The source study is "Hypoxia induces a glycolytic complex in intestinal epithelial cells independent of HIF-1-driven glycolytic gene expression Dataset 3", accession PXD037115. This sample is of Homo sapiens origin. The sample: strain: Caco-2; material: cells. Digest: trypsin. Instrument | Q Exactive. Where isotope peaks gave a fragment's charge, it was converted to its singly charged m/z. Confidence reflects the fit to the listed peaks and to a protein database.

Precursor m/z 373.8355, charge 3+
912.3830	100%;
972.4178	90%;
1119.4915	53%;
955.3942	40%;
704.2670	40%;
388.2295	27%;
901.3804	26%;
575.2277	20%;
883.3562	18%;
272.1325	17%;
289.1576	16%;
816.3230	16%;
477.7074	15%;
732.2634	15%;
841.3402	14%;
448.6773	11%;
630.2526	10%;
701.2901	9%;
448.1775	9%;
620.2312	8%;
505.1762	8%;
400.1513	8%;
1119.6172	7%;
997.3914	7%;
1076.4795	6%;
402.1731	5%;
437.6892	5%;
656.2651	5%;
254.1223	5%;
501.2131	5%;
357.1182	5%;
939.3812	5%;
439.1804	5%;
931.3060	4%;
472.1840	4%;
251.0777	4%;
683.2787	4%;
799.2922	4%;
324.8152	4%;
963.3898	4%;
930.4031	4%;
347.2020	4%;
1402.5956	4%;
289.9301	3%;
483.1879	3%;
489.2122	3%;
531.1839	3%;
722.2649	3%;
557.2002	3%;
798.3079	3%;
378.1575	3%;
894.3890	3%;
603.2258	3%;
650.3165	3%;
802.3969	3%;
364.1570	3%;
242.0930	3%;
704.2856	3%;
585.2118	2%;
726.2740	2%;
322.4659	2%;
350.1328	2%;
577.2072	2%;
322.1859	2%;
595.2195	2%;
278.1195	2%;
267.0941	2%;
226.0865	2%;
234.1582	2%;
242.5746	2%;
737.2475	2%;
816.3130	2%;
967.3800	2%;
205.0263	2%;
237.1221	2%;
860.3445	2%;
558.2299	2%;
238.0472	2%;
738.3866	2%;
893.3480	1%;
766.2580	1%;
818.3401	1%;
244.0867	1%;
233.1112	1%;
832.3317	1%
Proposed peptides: {"FAFQAEVNR + a calcium ion in place of two protons (+37.947 Da) (site open)": 0.70}
Measured neutral mass: 1118.485 Da
Interpreted peaks:
mz,ion
972.4178,y8
1119.4915,parent
955.3942,y8-NH3
704.2670,a6
388.2295,y3
901.3804,y7
272.1325,y2-NH3
289.1576,y2
477.7074,y8-H2O 2+
732.2634,b6